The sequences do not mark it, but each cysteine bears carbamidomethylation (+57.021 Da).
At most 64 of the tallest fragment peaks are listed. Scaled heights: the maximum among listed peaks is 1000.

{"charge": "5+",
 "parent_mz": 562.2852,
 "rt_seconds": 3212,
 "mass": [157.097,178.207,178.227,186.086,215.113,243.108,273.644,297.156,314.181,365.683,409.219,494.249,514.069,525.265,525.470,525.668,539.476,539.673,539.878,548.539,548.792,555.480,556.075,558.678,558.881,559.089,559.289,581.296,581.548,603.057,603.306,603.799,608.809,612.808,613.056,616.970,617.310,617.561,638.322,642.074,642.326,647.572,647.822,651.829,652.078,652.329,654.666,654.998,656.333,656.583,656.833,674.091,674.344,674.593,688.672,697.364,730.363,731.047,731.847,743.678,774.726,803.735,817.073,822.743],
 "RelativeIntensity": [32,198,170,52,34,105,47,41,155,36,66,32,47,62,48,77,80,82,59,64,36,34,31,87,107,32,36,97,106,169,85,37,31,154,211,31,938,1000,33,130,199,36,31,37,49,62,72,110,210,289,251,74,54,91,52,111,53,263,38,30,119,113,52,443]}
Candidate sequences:
  GGAGVGSMTKIYGGRQRNGVMPSHFSR | 0.90
Modifications: none
Theoretical neutral mass: 2806.3868 Da
Cleavages seen: 13 of 26
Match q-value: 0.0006
Taxon: Homo sapiens
Peak identities: 409.219 y3 +FSR, 273.644 y4^2+ +H, 730.363 y6 +PS, 365.683 y6^2+, 616.970 y16^3+, 654.666 y17^3+ +I, 697.364 y18^3+ +K, 731.047 y19^3+ +T, 774.726 y20^3+ +M, 803.735 y21^3+ +S, 822.743 y22^3+ +G, 525.265 y24^5+ +GV, 539.476 y25^5+ +A, 186.086 b3 +GGA, 243.108 b4 +G, 215.113 a4, 558.678 p-H2O^5+, 558.881 p-NH3^5+, 525.470 y24^5+ iso1, 525.668 y24^5+ iso2, 539.673 y25^5+ iso1, 539.878 y25^5+ iso2, 654.998 y17^3+ iso1

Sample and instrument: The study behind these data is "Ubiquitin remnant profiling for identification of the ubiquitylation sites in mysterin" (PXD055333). The sample under study is from Homo sapiens. The sample: strain: HEK293T; material: cells; genotype: mysterin RING finger mutant (H4014N) overexpression; extract: K-ε-GG ubiquitin remnant peptide enrichment. The enzyme used for digestion was trypsin. Data were collected with HCD fragmentation on Orbitrap Fusion Lumos.